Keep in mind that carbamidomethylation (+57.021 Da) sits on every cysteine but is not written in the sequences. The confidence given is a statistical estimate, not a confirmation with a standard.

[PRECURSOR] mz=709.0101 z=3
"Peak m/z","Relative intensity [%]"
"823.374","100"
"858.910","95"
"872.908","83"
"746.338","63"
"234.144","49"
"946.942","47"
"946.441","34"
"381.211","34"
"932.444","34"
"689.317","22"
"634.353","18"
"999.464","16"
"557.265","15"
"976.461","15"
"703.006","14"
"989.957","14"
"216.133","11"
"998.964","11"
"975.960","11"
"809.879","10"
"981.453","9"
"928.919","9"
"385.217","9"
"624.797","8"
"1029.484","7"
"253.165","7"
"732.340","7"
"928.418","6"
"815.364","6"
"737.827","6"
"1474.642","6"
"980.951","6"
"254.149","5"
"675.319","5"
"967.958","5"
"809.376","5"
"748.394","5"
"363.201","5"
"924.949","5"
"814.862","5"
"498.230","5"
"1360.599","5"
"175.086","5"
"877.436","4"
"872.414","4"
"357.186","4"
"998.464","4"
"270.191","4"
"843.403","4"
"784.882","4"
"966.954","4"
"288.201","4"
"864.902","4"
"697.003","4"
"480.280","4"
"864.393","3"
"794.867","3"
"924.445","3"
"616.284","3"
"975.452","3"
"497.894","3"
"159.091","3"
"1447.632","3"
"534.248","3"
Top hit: LRDGDRFWW(ox)ENPGVFSK [0.70]; or LRDGDRFW(ox)WENPGVFSK [0.05]
The peaks do not settle the modification site.
Assignments (first sequence): 234.144 is y_2, 381.211 is y_3, 480.280 is y_4, 634.353 is y_6, 748.394 is y_7, 877.436 is y_8, 784.882 is y_12(2+), 928.418 is y_15(2+), 270.191 is b_2, 385.217 is b_3, 557.265 is b_5, 357.186 is b_6(2+), 624.797 is b_9(2+), 689.317 is b_10(2+), 746.338 is b_11(2+), 794.867 is b_12(2+), 823.374 is b_13(2+), 872.908 is b_14(2+), 946.441 is b_15(2+), 989.957 is b_16(2+), 216.133 is y_2-H2O, 363.201 is y_3-H2O, 253.165 is b_2-NH3, 843.403 is b_7-NH3, 1029.484 is b_8-NH3, 616.284 is b_9-NH3(2+), 1360.599 is b_10-NH3, 1474.642 is b_11-NH3, 737.827 is b_11-NH3(2+), 814.862 is b_13-NH3(2+), 864.393 is b_14-NH3(2+), 980.951 is b_16-H2O(2+), 981.453 is b_16-NH3(2+), 703.006 is precursor-H2O(3+), 254.149 is internal PGV, 159.091 is imm(W), 815.364 is b_13-NH3(2+) isotope, 864.902 is b_14-NH3(2+) isotope, 928.919 is y_15(2+) isotope, 946.942 is b_15(2+) isotope

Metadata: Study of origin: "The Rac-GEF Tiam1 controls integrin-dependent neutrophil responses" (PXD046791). Species sampled: Mus musculus. Enzymatic digestion was performed using trypsin. Which instrument and fragmentation? Orbitrap Fusion Lumos and HCD.